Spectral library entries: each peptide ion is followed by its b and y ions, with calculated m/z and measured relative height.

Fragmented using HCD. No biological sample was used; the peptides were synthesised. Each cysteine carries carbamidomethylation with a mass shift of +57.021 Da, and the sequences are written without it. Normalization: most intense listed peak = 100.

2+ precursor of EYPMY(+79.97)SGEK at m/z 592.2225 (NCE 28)
891.3318 38 (y_7) / 794.2791 12 (y_6) / 663.2385 8 (y_5) / 527.7012 1 (y_8++) / 446.1695 100 (y_7++)
420.2089 3 (y_4) / 293.1132 4 (b_2) / 147.1128 3 (y_1)

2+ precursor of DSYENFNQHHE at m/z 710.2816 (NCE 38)
1054.4337 8 (y_8) / 925.3911 17 (y_7) / 811.3482 15 (y_6) / 756.2835 2 (b_6) / 664.2798 24 (y_5)
550.2368 7 (y_4) / 527.7205 1 (y_8++) / 495.1722 5 (b_4) / 463.1992 2 (y_7++) / 422.1783 58 (y_3)
406.1777 3 (y_6++) / 366.1296 6 (b_3) / 285.1194 100 (y_2) / 203.0663 19 (b_2) / 148.0604 5 (y_1)

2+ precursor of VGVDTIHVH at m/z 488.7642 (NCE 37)
877.4526 6 (y_8) / 820.4312 1 (y_7) / 722.3832 10 (b_7) / 721.3628 11 (y_6) / 606.3358 5 (y_5)
505.2881 3 (y_4) / 439.2299 4 (y_8++) / 392.2041 15 (y_3) / 361.1850 3 (y_6++) / 255.1452 10 (y_2)
157.0972 12 (b_2) / 156.0768 100 (y_1)

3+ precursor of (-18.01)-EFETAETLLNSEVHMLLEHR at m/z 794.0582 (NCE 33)
1477.7581 6 (y_12) / 1364.6740 26 (y_11) / 1250.6310 20 (y_10) / 1163.5990 11 (y_9) / 1034.5564 29 (y_8)
997.0122 18 (y_17++) / 946.4883 47 (y_16++) / 935.4880 65 (y_7) / 910.9698 93 (y_15++) / 846.4485 100 (y_14++)
798.4291 39 (y_6) / 795.9247 55 (y_13++) / 790.3254 5 (b_7) / 739.3826 93 (y_12++) / 689.2777 7 (b_6)
682.8406 73 (y_11++) / 667.3886 32 (y_5) / 625.8192 25 (y_10++) / 582.3032 4 (y_9++) / 560.2351 18 (b_5)
554.3045 29 (y_4) / 517.7819 10 (y_8++) / 489.1980 65 (b_4) / 468.2476 14 (y_7++) / 441.2205 27 (y_3)
388.1503 40 (b_3) / 312.1779 48 (y_2) / 259.1077 41 (b_2) / 175.1190 25 (y_1)

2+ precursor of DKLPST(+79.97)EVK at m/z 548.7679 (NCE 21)
950.4230 5 (b_8) / 853.4067 41 (y_7) / 851.3546 6 (b_7) / 740.3226 100 (y_6) / 722.3121 2 (b_6)
556.2378 1 (y_4) / 491.2545 32 (y_8++) / 454.2660 2 (b_4) / 427.2070 1 (y_7++) / 375.2238 4 (y_3)
357.2133 52 (b_3) / 246.1812 10 (y_2) / 244.1292 39 (b_2) / 147.1128 5 (y_1)

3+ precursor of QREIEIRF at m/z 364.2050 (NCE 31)
564.3140 62 (y_4) / 527.2936 9 (b_4) / 435.2714 87 (y_3) / 414.2096 100 (b_3) / 322.1874 47 (y_2)
285.1670 15 (b_2) / 166.0863 32 (y_1)

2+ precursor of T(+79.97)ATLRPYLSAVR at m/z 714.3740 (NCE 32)
805.4567 40 (y_7) / 623.8669 100 (y_11++) / 588.3484 6 (y_10++) / 537.8246 5 (y_9++) / 481.2825 3 (y_8++)
175.1190 26 (y_1)

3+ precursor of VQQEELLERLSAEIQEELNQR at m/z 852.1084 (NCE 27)
1638.8698 4 (b_14) / 1525.7856 9 (b_13) / 1429.7281 1 (y_12) / 1396.7430 4 (b_12) / 1325.7059 4 (b_11)
1316.6440 6 (y_11) / 1238.6740 4 (b_10) / 1229.6121 9 (y_10) / 1164.0955 100 (y_19++) / 1158.5750 10 (y_9)
1125.5898 3 (b_9) / 1100.0662 44 (y_18++) / 1035.5449 31 (y_17++) / 1029.5323 19 (y_8) / 1013.0104 1 (b_17++)
971.0236 21 (y_16++) / 969.4888 1 (b_8) / 948.4891 3 (b_16++) / 916.4483 47 (y_7) / 914.4816 26 (y_15++)
883.9678 1 (b_15++) / 857.9396 20 (y_14++) / 840.4462 7 (b_7) / 819.9385 3 (b_14++) / 793.4183 11 (y_13++)
788.3897 41 (y_6) / 763.3965 17 (b_13++) / 727.3621 6 (b_6) / 698.8752 4 (b_12++) / 663.3566 6 (b_11++)
659.3471 24 (y_5) / 619.8406 6 (b_10++) / 614.2780 6 (b_5) / 563.2986 9 (b_9++) / 530.3045 16 (y_4)
515.2698 6 (y_8++) / 485.2354 7 (b_4) / 458.7278 6 (y_7++) / 417.2205 17 (y_3) / 356.1928 14 (b_3)
303.1775 6 (y_2) / 228.1343 60 (b_2) / 175.1190 4 (y_1)